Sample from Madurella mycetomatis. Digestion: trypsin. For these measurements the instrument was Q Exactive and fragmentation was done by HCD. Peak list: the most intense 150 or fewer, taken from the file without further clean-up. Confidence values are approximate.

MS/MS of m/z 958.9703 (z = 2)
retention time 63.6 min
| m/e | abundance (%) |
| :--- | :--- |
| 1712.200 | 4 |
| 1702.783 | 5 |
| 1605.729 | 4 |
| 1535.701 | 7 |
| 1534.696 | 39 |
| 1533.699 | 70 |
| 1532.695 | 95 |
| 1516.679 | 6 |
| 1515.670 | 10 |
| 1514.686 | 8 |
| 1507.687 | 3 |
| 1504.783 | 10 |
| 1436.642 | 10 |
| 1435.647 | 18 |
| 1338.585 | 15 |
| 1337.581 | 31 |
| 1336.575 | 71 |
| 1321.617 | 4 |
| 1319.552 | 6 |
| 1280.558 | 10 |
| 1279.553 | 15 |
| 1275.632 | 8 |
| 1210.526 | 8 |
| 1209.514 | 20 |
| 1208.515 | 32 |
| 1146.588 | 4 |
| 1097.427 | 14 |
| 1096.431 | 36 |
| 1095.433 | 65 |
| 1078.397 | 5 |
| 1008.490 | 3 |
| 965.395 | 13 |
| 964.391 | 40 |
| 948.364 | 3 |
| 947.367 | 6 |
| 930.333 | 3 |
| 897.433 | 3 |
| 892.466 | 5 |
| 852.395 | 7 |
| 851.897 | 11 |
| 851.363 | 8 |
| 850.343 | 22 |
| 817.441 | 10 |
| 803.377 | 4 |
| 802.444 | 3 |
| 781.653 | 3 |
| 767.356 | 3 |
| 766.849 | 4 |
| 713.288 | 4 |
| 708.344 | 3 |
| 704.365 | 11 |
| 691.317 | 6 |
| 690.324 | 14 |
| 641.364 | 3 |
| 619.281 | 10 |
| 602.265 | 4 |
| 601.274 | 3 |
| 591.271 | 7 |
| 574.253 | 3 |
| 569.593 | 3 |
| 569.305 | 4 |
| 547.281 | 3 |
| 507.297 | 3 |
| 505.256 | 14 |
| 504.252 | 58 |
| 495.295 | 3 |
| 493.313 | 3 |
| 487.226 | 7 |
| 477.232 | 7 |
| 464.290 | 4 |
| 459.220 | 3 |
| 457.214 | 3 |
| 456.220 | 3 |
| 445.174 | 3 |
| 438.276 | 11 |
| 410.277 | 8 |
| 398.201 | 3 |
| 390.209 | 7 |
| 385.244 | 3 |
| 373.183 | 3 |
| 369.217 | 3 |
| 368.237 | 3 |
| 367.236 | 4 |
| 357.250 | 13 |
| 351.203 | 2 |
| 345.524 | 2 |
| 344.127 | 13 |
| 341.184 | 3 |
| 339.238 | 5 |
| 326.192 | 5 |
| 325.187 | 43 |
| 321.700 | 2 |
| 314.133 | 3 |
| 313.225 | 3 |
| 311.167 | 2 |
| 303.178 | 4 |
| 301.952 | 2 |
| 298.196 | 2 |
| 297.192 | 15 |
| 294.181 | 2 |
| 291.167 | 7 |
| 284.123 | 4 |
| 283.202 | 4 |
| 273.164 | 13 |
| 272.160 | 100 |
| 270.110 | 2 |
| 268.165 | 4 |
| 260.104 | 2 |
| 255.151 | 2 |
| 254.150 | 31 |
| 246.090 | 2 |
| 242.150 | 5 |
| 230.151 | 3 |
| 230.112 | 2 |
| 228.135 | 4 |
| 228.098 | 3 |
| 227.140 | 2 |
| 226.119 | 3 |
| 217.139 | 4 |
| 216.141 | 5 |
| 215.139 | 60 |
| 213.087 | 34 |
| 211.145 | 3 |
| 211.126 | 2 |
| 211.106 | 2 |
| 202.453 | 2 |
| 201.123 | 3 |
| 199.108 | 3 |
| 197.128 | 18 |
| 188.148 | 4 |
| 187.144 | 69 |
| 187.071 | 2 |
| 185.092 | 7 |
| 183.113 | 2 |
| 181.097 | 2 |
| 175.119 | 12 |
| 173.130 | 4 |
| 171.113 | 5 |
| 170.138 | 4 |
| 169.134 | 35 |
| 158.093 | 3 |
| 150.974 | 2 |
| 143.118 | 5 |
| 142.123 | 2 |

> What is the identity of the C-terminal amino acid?
Arginine, written R.

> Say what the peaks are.
- y1 +R, 175.119
- y3 +GA, 303.178
- y4 +S, 390.209
- y5 +N, 504.252
- y6 +D, 619.281
- y7 +A, 690.324
- y8 +C(cam), 850.343
- y9 +N, 964.391
- y10 +M, 1095.433
- y11 +I, 1208.515
- y12 +A, 1279.553
- y13 +G, 1336.575
- y14 +V, 1435.647
- y15 +P, 1532.695
- y15^2, 766.849
- y17^2 +GL, 851.897
- b2 +TL, 215.139
- b3 +G, 272.160
- b4 +L, 385.244
- y1-NH3, 158.093
- y4-NH3, 373.183
- y5-NH3, 487.226
- y6-H2O, 601.274
- y9-NH3, 947.367
- y10-NH3, 1078.397
- y13-NH3, 1319.552
- y15-H2O, 1514.686
- y15-NH3, 1515.670
- b2-H2O, 197.128
- b3-H2O, 254.150
- b4-H2O, 367.236
- b5-H2O, 464.290
- a2, 187.144
- a4, 357.250
- LG-CO internal, 143.118
- LG internal, 171.113
- AD internal, 187.071
- LP internal, 211.145
- VGA internal, 228.135
- GAI internal, 242.150
- MN internal, 246.090
- GLP internal, 268.165
- PVGA internal, 325.187
- a2+i, 188.148
- b2+i, 216.141
- b3-H2O+i, 255.151
- b3+i, 273.164
- PVGA internal+i, 326.192
- y5+i, 505.256
- y15^2+i, 767.356
- y17^2+i, 852.395
- y9-NH3+i, 948.364
- y9+i, 965.395
- y10+i, 1096.431
- y10+2i, 1097.427
- y11+i, 1209.514
- y11+2i, 1210.526
- y12+i, 1280.558
- y13+i, 1337.581
- y13+2i, 1338.585
- y14+i, 1436.642
- y15-NH3+i, 1516.679
- y15+i, 1533.699
- y15+2i, 1534.696
- y15+3i, 1535.701

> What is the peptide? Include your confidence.
TLGLPVGAIMNC(cam)ADNSGAR - 0.99